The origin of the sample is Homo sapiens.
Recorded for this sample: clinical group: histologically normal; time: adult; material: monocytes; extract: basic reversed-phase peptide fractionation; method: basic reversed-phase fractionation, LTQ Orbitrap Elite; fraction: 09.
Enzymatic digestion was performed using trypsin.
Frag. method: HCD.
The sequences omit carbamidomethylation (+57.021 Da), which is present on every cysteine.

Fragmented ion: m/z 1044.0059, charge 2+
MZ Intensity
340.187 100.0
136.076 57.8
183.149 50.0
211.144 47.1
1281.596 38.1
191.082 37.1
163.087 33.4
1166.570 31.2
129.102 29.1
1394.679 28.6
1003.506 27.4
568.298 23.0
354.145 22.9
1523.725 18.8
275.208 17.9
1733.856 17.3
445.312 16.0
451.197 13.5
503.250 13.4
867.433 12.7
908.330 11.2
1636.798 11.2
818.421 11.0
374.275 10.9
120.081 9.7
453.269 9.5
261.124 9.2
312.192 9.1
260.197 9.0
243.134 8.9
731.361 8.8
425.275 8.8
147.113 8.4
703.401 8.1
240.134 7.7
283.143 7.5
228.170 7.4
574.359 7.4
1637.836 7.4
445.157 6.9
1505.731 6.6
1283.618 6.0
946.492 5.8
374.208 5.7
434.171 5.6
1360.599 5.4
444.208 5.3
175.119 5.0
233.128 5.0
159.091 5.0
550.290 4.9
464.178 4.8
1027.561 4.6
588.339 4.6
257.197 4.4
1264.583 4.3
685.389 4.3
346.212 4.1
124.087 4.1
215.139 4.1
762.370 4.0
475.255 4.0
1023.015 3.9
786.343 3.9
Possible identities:
1. (+43.01)-FYPLEIDYGQDEEAVKK 0.99
Mods: carbamylation on the N-terminus; Theoretical neutral mass: 2085.9895 Da; Bond coverage: 16 of 16; Source protein: Poly [ADP-ribose] polymerase 1 (PARP1, P09874); Protein positions: 638-654; Species: Homo sapiens; Residues whose order the peaks leave open: none
Assignments: 147.11 is y1, 275.21 is y2, 374.28 is y3, 445.31 is y4, 574.36 is y5, 703.40 is y6, 818.42 is y7, 946.49 is y8, 1003.51 is y9, 1166.57 is y10, 1281.60 is y11, 1394.68 is y12, 1523.73 is y13, 762.37 is y13^2, 1636.80 is y14, 1733.86 is y15, 867.43 is y15^2, 191.08 is b1, 354.15 is b2, 451.20 is b3, 129.10 is y1-18, 257.20 is y2-18, 685.39 is y6-18, 163.09 is a1, 183.15 is int PL-28, 211.14 is int PL, 215.14 is int LE-28, 228.17 is int VK, 233.13 is int YP-28, 243.13 is int LE, 261.12 is int YP, 340.19 is int PLE, 374.21 is int YPL, 445.16 is int DEEA, 453.27 is int PLEI, 464.18 is int DYGQ, 503.25 is int YPLE, 568.30 is int PLEID, 731.36 is int PLEIDY, 120.08 is immonium F, 136.08 is immonium Y